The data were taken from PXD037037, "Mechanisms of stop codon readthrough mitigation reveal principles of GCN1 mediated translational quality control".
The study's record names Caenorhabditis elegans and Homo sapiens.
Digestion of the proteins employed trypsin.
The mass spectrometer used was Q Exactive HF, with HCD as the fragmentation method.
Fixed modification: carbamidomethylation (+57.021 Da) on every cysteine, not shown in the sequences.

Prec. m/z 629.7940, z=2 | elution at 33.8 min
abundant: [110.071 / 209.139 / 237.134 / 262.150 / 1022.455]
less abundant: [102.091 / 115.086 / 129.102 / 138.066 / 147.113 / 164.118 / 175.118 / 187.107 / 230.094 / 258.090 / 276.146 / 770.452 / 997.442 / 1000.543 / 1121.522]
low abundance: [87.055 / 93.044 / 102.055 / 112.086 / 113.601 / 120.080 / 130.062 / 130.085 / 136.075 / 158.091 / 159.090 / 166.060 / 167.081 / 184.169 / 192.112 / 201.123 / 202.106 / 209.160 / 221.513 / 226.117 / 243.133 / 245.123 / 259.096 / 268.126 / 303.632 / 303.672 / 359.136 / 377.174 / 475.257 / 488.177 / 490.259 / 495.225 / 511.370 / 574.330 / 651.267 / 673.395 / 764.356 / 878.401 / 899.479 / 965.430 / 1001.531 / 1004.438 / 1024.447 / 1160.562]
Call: unknown
Precursor neutral mass: 1257.573 Da